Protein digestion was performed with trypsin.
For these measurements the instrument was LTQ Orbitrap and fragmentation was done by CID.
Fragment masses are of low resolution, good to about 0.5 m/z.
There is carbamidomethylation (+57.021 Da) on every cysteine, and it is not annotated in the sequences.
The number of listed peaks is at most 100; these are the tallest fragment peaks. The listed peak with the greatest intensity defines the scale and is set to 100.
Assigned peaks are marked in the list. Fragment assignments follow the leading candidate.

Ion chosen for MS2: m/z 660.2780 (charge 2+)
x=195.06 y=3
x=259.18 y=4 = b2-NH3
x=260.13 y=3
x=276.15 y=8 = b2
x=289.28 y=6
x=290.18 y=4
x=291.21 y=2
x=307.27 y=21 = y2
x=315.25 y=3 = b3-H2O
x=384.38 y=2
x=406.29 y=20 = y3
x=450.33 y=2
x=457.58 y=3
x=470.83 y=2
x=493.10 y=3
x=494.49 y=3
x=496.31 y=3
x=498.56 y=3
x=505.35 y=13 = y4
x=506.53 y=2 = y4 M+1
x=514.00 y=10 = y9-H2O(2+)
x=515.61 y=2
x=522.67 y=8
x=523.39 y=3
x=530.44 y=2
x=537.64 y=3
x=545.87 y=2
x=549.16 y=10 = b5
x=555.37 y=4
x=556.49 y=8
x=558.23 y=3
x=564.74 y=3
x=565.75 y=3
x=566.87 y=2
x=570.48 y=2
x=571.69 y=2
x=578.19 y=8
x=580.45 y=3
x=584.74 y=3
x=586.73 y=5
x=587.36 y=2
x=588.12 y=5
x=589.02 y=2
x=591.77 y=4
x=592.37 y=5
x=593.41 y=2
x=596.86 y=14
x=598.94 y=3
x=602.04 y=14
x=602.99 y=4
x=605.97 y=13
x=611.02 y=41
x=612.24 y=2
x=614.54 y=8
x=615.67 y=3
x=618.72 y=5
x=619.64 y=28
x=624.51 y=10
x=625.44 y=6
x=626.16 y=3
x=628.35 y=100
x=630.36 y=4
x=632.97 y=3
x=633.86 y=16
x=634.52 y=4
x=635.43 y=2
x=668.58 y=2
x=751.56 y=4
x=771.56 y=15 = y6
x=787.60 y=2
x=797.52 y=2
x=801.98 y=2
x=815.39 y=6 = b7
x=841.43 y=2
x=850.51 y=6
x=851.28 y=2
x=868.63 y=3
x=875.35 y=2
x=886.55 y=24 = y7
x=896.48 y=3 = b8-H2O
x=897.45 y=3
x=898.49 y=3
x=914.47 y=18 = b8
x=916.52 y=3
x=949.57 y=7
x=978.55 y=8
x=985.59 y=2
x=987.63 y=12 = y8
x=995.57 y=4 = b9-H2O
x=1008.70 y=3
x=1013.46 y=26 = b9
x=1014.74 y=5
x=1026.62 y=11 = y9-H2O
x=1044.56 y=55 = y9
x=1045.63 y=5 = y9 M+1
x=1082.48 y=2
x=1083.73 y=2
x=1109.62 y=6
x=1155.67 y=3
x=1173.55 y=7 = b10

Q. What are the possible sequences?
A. M[Oxidation]QGTDEHVVCK
Assignment confidence: high

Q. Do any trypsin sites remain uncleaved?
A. Zero missed sites.